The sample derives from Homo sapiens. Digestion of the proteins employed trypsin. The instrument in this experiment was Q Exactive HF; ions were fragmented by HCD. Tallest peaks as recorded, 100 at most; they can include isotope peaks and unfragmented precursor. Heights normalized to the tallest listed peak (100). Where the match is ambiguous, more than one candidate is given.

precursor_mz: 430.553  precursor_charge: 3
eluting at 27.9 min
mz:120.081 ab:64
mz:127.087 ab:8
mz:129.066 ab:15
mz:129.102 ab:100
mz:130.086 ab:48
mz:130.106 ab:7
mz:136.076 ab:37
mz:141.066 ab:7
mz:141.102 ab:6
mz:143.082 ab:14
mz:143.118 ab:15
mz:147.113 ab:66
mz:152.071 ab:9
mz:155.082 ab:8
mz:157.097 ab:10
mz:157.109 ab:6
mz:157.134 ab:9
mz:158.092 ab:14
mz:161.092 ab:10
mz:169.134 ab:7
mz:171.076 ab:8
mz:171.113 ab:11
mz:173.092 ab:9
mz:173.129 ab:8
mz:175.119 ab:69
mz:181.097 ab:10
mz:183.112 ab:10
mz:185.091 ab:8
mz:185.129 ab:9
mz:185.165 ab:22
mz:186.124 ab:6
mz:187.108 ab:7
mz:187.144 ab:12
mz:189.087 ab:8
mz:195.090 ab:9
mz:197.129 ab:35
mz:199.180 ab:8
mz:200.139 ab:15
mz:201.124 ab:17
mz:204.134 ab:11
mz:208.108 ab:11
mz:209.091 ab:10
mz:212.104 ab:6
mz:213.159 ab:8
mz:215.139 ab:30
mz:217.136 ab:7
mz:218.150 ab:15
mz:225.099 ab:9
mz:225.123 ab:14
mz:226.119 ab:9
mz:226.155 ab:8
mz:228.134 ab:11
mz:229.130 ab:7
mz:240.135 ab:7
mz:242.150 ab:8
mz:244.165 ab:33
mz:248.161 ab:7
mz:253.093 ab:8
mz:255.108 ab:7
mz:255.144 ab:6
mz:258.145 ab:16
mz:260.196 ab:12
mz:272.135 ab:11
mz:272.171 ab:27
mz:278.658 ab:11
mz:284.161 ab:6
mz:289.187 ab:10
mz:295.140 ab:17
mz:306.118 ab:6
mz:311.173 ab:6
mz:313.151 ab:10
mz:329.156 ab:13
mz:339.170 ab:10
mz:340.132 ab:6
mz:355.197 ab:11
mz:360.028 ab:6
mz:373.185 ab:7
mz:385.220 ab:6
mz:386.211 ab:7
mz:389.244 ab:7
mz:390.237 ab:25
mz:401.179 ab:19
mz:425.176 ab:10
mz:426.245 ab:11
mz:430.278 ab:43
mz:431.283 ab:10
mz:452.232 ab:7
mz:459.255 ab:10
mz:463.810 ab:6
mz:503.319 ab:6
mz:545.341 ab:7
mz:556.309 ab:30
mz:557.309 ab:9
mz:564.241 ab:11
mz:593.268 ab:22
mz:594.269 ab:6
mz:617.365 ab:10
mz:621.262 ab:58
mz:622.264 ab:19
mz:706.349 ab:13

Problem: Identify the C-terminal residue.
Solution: Lysine (K)

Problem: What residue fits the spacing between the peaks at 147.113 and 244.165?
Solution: The residue mass of proline (P) is 97.053, which matches the gap of 97.052.

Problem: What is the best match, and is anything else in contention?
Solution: RDEYGLPSQPK
Probability correct: 99%

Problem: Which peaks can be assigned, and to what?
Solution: y1 = 147.113 | y2 = 244.165 | y4 = 459.255 | y5 = 556.309 | y5²⁺ = 278.658 | b2 = 272.135 | b3 = 401.179 | b4 = 564.241 | b5 = 621.262 | y1-H2O = 129.102 | y1-NH3 = 130.086 | y2-H2O = 226.155 | y3-NH3 = 355.197 | b2-NH3 = 255.108 | a3 = 373.185 | a5 = 593.268 | internal PSQ-H2O = 295.140 | internal PSQ = 313.151 | Y immonium = 136.076 | y1-H2O isotope = 130.106 | y5 isotope = 557.309 | a5 isotope = 594.269 | b5 isotope = 622.264

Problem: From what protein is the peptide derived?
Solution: 5'-3' exoribonuclease 1 (XRN1, Q8IZH2), residues 1391 to 1401.

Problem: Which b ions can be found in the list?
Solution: b2, b3, b4 and b5.